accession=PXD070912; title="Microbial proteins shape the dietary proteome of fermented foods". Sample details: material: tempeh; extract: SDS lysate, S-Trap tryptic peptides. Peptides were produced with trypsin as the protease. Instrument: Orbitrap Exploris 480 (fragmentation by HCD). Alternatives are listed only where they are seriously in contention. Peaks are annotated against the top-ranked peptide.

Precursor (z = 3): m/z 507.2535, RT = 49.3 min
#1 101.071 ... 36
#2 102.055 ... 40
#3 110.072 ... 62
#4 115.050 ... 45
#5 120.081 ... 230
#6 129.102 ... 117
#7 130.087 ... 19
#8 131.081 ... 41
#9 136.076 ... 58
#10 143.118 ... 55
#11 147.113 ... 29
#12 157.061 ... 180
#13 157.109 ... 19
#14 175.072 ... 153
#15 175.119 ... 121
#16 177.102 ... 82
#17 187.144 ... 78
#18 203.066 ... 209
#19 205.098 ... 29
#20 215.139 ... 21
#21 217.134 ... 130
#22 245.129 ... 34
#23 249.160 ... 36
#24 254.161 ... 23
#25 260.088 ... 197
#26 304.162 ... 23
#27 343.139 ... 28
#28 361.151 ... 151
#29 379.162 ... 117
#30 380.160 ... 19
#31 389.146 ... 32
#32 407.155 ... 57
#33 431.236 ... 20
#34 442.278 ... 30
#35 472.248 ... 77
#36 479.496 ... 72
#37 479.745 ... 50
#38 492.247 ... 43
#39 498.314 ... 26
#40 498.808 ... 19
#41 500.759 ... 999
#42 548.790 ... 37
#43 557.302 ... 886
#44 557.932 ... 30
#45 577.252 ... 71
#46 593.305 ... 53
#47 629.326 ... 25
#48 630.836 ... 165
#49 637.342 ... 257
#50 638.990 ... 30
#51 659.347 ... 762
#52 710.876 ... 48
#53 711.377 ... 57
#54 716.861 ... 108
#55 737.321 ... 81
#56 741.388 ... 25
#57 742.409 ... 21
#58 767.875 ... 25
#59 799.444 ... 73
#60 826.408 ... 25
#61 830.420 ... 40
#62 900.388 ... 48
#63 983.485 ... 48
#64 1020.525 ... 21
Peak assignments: 175.119 -> y1; 442.278 -> y4; 472.248 -> y8++; 500.759 -> y9++; 557.302 -> y10++; 630.836 -> y11++; 659.347 -> y12++; 716.861 -> y13++; 203.066 -> b2; 260.088 -> b3; 407.155 -> b4; 157.109 -> y1-H2O; 741.388 -> y6-NH3; 983.485 -> y9-NH3; 492.247 -> y9-NH3++; 548.790 -> y10-NH3++; 389.146 -> b4-H2O; 175.072 -> a2; 379.162 -> a4; 115.050 -> GG internal; 177.102 -> GF-CO internal; 205.098 -> GF internal; 101.071 -> imm Q; 120.081 -> imm F
Best match: SDGFIGGQC[+57.0215]RGPLR
Confidence: almost certain, 99%
Other contenders: none
Chemical formula: C63H102N22O20S
Calculated monoisotopic mass: 1518.7361 Da
Error: +1.7 ppm
Intensity explained: 67%
Backbone bonds with an ion: 8 of 13